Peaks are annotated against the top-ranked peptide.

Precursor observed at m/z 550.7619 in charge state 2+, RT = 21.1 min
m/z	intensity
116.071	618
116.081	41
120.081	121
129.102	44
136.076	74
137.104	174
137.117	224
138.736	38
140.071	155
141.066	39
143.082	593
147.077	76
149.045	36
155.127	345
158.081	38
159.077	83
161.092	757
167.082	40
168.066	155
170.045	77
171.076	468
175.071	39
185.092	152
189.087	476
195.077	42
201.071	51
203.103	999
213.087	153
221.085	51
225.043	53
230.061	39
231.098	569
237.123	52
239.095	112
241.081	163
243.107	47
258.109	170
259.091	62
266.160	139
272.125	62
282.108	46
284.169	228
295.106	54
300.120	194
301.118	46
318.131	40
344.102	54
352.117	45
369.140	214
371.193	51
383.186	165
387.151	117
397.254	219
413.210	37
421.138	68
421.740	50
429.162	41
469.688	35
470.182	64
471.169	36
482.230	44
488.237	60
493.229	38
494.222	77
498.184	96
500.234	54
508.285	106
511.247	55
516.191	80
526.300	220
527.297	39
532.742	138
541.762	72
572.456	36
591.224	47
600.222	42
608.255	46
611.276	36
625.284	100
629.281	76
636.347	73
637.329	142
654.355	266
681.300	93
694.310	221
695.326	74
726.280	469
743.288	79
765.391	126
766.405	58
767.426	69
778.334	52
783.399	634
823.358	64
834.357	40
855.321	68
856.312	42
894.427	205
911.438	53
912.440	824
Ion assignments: y1-18 137.117; y1 155.127; a2 161.092; b2-18 171.076; b2 189.087; y2-18 266.160; y2 284.169; b3-18 300.120; b3 318.131; internal EEQ-18 369.140; internal QEL 371.193; internal EEQ 387.151; y3 397.254; b4-18 429.162; internal EQEL 500.234; y4-18 508.285; internal EEQE 516.191; y4 526.300; prec-18(2+) 541.762; y5-18 636.347; y5-17 637.329; y5 654.355; y6-18 765.391; y6 783.399; y7-18 894.427; y7 912.440
What it could be: {"STEEQELEK[Label:13C(6)15N(2)]": "99%"}
PTMs: a heavy SILAC label on K9 | Chemical formula: C38[13C]6H73N9[15N]2O21 | Calculated mass: 1099.5124 Da | Error: -2.9 ppm | Explained intensity: 43% | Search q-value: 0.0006 | Measured neutral mass: 1099.509 Da

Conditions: Source organism: Homo sapiens. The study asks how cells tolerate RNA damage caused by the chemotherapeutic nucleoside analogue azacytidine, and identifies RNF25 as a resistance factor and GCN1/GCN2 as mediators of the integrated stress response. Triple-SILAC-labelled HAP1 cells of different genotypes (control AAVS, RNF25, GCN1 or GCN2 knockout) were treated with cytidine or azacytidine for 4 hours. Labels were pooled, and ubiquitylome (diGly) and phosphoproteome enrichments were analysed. Conditions of this sample: strain: HAP1; material: cells; dose: 5 µM; time: 4 hours; extract: diGly (ubiquitin remnant) peptide enrichment. Protease: trypsin. Instrument = Q Exactive Plus; fragmentation = HCD.